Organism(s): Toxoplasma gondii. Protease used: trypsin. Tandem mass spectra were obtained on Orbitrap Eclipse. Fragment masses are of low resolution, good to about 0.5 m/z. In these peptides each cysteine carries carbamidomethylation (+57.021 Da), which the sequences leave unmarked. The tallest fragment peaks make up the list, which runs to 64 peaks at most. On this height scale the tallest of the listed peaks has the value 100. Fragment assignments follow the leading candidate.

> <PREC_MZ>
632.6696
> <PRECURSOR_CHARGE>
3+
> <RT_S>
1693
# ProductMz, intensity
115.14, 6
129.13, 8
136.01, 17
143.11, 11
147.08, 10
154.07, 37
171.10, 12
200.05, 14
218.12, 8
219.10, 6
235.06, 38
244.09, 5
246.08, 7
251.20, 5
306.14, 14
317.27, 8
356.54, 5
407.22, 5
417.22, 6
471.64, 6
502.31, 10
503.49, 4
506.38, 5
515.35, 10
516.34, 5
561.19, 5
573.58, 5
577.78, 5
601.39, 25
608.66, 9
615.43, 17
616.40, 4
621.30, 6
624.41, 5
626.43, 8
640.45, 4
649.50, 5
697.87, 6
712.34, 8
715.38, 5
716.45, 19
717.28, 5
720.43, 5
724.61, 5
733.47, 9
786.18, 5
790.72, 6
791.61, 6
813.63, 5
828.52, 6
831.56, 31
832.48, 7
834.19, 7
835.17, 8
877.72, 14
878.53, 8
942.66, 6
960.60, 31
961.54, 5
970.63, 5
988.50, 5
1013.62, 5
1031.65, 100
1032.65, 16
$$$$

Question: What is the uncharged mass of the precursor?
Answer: Multiplying (m/z − 1.00728) by 3 gives a neutral mass of 1894.987 Da.

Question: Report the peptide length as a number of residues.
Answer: It has 21 residues.

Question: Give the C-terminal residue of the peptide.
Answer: K (lysine).

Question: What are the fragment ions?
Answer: 115.14 [a2], 129.13 [y1-H2O], 143.11 [b2], 147.08 [y1], 317.27 [b4], 502.31 [b6], 503.49 [b6 13C], 615.43 [y7], 616.40 [y7 13C], 697.87 [y15²⁺], 733.47 [y16²⁺], 834.19 [y18²⁺], 877.72 [y19²⁺]

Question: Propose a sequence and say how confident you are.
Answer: AASSNAERPGVGSPAAAAALK (confidence 0.98)

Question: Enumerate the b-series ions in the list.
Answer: b2, b4 and b6.

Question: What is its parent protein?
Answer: RNA recognition motif protein (TGME49_239410, A0A125YSV4), residues 442 to 462.